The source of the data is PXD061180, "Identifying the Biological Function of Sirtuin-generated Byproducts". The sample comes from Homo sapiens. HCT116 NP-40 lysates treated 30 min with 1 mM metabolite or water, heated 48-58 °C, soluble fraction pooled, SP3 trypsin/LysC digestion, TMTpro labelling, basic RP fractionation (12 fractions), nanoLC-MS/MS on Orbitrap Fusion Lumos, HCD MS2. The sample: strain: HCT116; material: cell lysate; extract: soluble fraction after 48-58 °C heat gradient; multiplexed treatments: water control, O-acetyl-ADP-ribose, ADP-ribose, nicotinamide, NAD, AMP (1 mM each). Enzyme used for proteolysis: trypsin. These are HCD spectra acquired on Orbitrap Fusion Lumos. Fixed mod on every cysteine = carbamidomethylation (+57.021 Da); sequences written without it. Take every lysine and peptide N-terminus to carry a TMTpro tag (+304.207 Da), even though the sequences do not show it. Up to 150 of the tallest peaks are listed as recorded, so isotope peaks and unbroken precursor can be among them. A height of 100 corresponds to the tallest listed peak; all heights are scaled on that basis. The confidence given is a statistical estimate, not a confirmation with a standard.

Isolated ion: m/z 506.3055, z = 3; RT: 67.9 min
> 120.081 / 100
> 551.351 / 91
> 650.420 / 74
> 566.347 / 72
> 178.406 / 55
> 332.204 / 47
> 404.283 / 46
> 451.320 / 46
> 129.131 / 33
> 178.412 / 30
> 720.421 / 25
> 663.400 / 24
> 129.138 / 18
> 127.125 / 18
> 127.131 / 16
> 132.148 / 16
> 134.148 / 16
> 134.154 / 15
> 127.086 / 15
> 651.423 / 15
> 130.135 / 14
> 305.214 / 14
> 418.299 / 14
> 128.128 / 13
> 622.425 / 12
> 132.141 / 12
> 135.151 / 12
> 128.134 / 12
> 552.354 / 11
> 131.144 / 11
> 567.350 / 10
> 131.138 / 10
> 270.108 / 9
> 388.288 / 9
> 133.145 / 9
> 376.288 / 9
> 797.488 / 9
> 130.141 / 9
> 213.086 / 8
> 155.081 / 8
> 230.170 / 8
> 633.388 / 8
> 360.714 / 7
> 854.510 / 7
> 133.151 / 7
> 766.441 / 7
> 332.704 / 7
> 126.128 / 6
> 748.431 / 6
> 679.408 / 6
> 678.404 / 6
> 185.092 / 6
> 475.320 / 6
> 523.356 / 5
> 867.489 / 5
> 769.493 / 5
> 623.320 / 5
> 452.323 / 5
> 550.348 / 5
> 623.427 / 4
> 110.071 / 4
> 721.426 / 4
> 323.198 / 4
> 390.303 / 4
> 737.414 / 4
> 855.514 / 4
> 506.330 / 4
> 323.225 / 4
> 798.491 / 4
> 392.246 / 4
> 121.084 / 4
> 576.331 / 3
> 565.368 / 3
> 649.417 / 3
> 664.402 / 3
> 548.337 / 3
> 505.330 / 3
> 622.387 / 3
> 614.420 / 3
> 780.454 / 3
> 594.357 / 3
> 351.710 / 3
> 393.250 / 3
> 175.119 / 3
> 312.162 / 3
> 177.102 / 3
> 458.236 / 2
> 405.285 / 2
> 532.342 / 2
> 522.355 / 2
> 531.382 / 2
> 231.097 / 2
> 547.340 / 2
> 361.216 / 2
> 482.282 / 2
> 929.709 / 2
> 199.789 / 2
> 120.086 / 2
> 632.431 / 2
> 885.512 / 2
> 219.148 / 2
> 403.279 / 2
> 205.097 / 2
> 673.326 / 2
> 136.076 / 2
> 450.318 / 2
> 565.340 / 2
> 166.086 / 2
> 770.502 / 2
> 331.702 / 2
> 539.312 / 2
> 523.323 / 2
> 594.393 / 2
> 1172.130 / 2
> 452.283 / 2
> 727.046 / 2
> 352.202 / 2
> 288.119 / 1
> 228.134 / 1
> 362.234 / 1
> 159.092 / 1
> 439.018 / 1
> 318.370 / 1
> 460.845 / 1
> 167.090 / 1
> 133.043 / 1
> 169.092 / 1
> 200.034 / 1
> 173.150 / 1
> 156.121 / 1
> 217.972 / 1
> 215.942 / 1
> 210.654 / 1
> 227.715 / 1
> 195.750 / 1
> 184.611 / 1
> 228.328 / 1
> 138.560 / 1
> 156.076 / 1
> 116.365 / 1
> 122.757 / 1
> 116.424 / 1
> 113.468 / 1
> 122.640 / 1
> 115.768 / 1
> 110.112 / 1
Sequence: VFVFGPDK, 0.99
Mods: only the fixed ones
Molecular formula: C61[13C]14H115N11[15N]4O17
Error: +0.0 ppm
Intensity explained: 76%
Cleavages seen: 7 of 7
Protein match: Peroxiredoxin-6 (PRDX6, P30041)
Position in protein: 134-141
Measured neutral mass: 1515.895 Da
Peak annotations: 451.320 [y1]; 566.347 [y2]; 663.400 [y3]; 332.204 [y3(2+)]; 720.421 [y4]; 360.714 [y4(2+)]; 867.489 [y5]; 404.283 [b1]; 551.351 [b2]; 650.420 [b3]; 797.488 [b4]; 854.510 [b5]; 548.337 [y2-18]; 323.198 [y3-18(2+)]; 351.710 [y4-18(2+)]; 352.202 [y4-17(2+)]; 376.288 [a1]; 523.356 [a2]; 622.425 [a3]; 769.493 [a4]; 127.086 [internal GP-28]; 155.081 [internal GP]; 177.102 [internal FG-28]; 185.092 [internal PD-28]; 205.097 [internal FG]; 213.086 [internal PD]; 270.108 [internal GPD]; 120.081 [immonium F]; 305.214 [tag ion]; 126.128 [reporter]; 127.125 [reporter]; 127.131 [reporter]; 128.128 [reporter]; 128.134 [reporter]; 129.131 [reporter]; 129.138 [reporter]; 130.135 [reporter]; 130.141 [reporter]; 131.138 [reporter]; 131.144 [reporter]; 132.141 [reporter]; 132.148 [reporter]; 133.145 [reporter]; 133.151 [reporter]; 134.148 [reporter]; 134.154 [reporter]; 135.151 [reporter]; 121.084 [immonium F M+1]; 332.704 [y3(2+) M+1]; 361.216 [y4(2+) M+1]; 405.285 [b1 M+1]; 452.323 [y1 M+1]; 552.354 [b2 M+1]; 567.350 [y2 M+1]; 623.427 [a3 M+1]; 651.423 [b3 M+1]; 664.402 [y3 M+1]; 721.426 [y4 M+1]; 770.502 [a4 M+1]; 798.491 [b4 M+1]; 855.514 [b5 M+1]